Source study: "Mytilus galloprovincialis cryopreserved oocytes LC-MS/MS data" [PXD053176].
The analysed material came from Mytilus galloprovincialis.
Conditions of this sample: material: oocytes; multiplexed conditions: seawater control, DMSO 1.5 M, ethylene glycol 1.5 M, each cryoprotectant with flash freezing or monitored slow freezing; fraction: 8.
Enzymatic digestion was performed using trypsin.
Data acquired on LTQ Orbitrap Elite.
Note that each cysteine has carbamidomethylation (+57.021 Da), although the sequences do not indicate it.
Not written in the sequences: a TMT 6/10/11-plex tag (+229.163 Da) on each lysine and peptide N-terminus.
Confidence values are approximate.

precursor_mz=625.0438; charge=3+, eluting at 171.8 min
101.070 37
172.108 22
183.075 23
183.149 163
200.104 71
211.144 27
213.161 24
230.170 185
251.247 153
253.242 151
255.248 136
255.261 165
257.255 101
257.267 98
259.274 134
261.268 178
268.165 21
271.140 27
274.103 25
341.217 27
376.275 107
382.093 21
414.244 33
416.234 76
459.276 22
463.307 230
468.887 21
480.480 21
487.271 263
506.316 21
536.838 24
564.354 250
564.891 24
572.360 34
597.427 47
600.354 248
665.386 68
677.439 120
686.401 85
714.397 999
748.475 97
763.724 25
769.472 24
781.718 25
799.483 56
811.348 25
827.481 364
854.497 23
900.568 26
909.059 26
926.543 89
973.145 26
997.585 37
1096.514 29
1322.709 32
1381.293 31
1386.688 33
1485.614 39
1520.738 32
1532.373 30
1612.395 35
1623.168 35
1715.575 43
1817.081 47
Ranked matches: {"ADAINIVAQAITSK": "99%"}
Modified residues: only the fixed ones; Precursor error: +0.5 ppm; Cleavages seen: 12 of 13; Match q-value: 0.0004; Order taken from the database: A1-D2
Explained peaks: 376.275 [y1 +K], 463.307 [y2 +S], 564.354 [y3 +T], 677.439 [y4 +I], 748.475 [y5 +A], 416.234 [b2 +AD], 487.271 [b3 +A], 600.354 [b4 +I], 714.397 [b5 +N], 827.481 [b6 +I], 926.543 [b7 +V], 997.585 [b8 +A], 459.276 [a3], 572.360 [a4], 686.401 [a5], 799.483 [a6], 172.108 [internal-AQ-CO], 200.104 [internal-AQ], 213.161 [internal-IV], 271.140 [internal-AQA], 341.217 [internal-INI], 101.070 [imm(Q)], 230.170 [cleaved tag]